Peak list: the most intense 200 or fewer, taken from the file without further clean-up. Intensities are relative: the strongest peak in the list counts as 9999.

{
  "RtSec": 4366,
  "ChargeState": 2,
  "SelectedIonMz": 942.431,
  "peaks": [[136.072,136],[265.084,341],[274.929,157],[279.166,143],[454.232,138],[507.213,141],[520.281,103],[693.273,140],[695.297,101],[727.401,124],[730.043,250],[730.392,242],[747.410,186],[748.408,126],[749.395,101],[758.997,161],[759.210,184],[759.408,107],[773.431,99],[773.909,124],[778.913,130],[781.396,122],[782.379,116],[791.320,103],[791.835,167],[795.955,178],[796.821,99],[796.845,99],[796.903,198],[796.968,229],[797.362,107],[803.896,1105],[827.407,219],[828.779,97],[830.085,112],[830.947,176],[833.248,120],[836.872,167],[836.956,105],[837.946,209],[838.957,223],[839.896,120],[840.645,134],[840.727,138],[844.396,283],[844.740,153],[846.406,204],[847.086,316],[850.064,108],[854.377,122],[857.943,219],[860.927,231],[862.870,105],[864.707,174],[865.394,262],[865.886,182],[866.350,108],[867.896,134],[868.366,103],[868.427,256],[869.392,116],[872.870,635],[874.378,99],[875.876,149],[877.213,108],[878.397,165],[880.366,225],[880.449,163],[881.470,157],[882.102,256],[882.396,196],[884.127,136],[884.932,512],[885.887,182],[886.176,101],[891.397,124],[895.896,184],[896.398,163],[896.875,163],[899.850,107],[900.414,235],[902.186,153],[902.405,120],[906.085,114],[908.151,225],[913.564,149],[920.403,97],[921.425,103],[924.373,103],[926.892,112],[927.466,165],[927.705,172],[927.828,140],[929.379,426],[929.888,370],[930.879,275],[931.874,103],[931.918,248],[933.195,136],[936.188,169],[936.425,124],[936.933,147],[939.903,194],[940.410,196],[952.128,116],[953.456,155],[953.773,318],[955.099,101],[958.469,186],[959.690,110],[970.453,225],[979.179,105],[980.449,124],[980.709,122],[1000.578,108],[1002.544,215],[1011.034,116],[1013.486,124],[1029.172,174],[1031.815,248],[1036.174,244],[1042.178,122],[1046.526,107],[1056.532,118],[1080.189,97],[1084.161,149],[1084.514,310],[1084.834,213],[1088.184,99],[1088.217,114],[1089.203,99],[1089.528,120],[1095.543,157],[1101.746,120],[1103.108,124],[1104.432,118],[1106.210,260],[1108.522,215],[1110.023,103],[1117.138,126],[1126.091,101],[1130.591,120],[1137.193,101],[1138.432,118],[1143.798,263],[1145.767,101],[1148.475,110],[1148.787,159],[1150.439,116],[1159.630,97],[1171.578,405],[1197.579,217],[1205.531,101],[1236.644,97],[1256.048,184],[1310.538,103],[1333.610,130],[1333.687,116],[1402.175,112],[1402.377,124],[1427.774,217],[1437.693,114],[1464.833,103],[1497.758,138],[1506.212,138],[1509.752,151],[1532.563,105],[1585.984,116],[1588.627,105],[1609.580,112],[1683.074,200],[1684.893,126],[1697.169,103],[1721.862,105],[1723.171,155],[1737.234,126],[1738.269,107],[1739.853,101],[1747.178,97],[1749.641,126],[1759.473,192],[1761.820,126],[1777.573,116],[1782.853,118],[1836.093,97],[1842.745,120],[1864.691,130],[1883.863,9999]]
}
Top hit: EPEDIEQVFDDISYGK
Confidence: 60%
Precursor neutral mass: 1882.847 Da
Fragment assignments:
454.232 → y4
695.297 → b6-H2O
797.362 → y7
869.392 → y15-NH3^2
1171.578 → y10
1883.863 → prec

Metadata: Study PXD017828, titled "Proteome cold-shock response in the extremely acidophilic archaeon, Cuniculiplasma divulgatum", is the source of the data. Species sampled: Cuniculiplasma divulgatum. Sample details: strain: S5 (JCM 30642T); material: cells; medium: modified DSMZ medium 88. Cleavage enzyme: trypsin.